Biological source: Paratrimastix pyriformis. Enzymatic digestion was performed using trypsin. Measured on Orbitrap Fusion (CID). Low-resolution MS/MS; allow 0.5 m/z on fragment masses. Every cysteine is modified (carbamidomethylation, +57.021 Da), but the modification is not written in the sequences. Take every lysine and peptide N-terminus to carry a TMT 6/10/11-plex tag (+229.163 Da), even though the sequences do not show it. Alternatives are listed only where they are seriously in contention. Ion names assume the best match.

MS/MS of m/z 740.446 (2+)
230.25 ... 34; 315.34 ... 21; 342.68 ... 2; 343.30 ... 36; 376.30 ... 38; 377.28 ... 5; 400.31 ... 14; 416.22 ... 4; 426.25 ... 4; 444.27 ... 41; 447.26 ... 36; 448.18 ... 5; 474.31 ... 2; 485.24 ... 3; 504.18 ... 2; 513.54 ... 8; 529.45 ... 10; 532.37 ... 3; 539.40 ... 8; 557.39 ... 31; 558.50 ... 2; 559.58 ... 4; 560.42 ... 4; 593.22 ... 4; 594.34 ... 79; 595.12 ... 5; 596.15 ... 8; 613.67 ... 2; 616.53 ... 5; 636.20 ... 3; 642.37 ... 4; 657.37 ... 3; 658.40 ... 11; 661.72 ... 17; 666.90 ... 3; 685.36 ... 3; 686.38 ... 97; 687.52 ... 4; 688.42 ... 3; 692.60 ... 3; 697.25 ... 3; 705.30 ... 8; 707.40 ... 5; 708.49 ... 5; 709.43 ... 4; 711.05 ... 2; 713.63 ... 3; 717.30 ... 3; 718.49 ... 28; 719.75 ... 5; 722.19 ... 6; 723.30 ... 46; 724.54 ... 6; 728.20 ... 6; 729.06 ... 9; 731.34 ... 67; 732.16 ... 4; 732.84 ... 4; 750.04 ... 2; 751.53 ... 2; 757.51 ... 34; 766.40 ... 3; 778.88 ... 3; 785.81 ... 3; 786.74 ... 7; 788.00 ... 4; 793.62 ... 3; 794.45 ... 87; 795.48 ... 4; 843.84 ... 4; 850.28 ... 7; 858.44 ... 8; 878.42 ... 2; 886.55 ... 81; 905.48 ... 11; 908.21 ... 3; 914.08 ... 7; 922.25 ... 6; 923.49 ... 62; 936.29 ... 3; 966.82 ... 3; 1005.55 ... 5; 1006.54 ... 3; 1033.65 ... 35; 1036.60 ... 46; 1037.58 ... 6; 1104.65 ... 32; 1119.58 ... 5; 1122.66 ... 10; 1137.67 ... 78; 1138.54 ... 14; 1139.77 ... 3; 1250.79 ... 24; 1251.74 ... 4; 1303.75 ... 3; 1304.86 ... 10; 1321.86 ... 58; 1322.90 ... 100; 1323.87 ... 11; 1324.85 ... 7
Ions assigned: {"y1 +K": 376.30, "y2 +A": 447.26, "y3 +F": 594.34, "y4 +E": 723.30, "y5 +A": 794.45, "y6 +E": 923.49, "y7 +L": 1036.60, "y8 +T": 1137.67, "b1 +L": 343.30, "b2 +T": 444.27, "b3 +L": 557.39, "b4 +E": 686.38, "b5 +A": 757.51, "b6 +E": 886.55, "b7 +F": 1033.65, "b8 +A": 1104.65, "y6-H2O": 905.48, "y8-H2O": 1119.58, "b2-H2O": 426.25, "b3-H2O": 539.40, "a1": 315.34, "a2": 416.22, "a3": 529.45, "a4": 658.40, "a7": 1005.55, "precursor-H2O^2": 731.34, "y1 iso1": 377.28, "y2 iso1": 448.18, "b3 iso1": 558.50, "b4 iso1": 687.52, "y5 iso1": 795.48, "y7 iso1": 1037.58, "y8 iso1": 1138.54}
Sequences that fit:
* LTLEAEFAK | very strong
Mods: only the fixed ones
Chemical formula: C63[13C]8H116N12[15N]2O19
Theoretical neutral mass: 1478.8750 Da
Share of listed intensity explained: 66%
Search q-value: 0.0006
From protein: Peroxisomal assembly protein PEX3 (PAPYR_5495, A0ABQ8UHP2)
Organism: Paratrimastix pyriformis
Observed mass: 1478.877 Da